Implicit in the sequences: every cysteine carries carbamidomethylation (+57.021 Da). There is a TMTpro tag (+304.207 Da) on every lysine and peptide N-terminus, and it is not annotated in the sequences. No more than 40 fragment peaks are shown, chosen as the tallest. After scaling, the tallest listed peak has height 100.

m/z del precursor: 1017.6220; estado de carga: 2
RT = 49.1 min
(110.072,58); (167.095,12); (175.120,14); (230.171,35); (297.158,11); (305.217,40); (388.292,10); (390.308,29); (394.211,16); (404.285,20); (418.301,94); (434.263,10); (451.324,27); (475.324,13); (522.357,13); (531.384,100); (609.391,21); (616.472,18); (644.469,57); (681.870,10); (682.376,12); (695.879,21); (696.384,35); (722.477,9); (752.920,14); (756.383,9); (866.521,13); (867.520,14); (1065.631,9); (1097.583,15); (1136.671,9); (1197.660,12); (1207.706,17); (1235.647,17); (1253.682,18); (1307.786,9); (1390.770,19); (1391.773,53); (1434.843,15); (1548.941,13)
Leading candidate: LLLPPAQMGSLSAK
Confidence in the match: 99%
Mods: only the fixed ones
Elemental formula: C80[13C]14H162N18[15N]4O24S
Monoisotopic mass: 2033.2204 Da
Mass error: +4.4 ppm
Share of listed intensity explained: 59%
Cleavages seen: 8 of 13
Protein match: Neural cell adhesion molecule L1-like protein (Chl1, P70232)
Organism: Mus musculus
Neutral mass: 2033.229 Da
Order not fixed by the main ion series: P4-M8, G9-S10
Fragment assignments: int PAQ 297.16, tag ion 305.22, a1 390.31, int PPAQ 394.21, b1 418.30, y1 451.32, y2 522.36, b2 531.38, y3 609.39, a3 616.47, b3 644.47, y11²⁺ 695.88, y11²⁺+i 696.38, y4 722.48, y6 866.52, y6+i 867.52, b9-H2O 1207.71, y11 1390.77

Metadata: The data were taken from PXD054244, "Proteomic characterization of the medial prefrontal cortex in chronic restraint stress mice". The material is from Mus musculus. Recorded for this sample: material: medial prefrontal cortex. Protease used: trypsin. For these measurements the instrument was Orbitrap Fusion Lumos.